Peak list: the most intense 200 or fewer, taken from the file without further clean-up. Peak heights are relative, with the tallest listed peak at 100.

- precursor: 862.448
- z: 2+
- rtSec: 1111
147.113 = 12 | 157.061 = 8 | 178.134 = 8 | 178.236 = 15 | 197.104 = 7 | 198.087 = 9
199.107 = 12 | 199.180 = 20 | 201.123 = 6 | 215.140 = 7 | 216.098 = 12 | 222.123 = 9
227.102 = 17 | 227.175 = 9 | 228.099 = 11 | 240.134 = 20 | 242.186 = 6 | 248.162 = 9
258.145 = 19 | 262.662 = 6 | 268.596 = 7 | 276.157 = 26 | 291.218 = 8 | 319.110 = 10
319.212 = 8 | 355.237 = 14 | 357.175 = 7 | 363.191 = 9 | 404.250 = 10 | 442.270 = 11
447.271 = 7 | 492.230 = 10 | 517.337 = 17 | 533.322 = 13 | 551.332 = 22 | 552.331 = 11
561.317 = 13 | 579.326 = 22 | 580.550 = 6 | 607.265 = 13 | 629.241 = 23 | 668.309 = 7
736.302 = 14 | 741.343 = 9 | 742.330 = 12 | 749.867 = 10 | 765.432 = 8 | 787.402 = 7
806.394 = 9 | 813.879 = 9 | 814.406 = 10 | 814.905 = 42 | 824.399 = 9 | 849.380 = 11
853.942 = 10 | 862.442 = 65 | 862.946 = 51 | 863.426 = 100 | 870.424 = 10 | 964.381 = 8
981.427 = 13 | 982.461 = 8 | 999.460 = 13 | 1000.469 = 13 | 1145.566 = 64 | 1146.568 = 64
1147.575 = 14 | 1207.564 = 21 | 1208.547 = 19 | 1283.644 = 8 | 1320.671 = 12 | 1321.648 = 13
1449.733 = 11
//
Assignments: y(1) = 147.113 | y(2) = 276.157 | y(3) = 404.250 | y(4) = 517.337 | y(10) = 1145.566 | b(2) = 227.175 | b(3) = 355.237 | b(4) = 442.270 | b(5) = 579.326 | b(11) = 1207.564 | b(12) = 1320.671 | y(2)-H2O = 258.145 | b(5)-H2O = 561.317 | b(7)-H2O = 787.402 | a(2) = 199.180 | a(5) = 551.332 | precursor-NH3++ = 853.942 | internal-PESAED = 629.241 | a(5) iso1 = 552.331 | y(10) iso1 = 1146.568 | y(10) iso2 = 1147.575
Match: LIQSHPESAEDLKEK, 0.99
Mods: none | Theoretical neutral mass: 1722.8788 Da | Intensity explained: 36% | Bonds covered: 8 of 14 | Protein match: Spectrin alpha chain, non-erythrocytic 1 (Sptan1, P16546) | Location: 1299-1313 | Taxon: Mus musculus | Precursor neutral mass: 1722.881 Da | Order not fixed by the main ion series: P6-D11

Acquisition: Sample: Mus musculus. The sample: strain: C57; material: sensorimotor cortex homogenate; treatment: monomeric alpha-synuclein (control); time: 3 months post-injection; extract: phosphopeptide enrichment (PolyMAC). The enzyme used for digestion was trypsin. How were the spectra acquired? On Orbitrap Fusion Lumos, using HCD.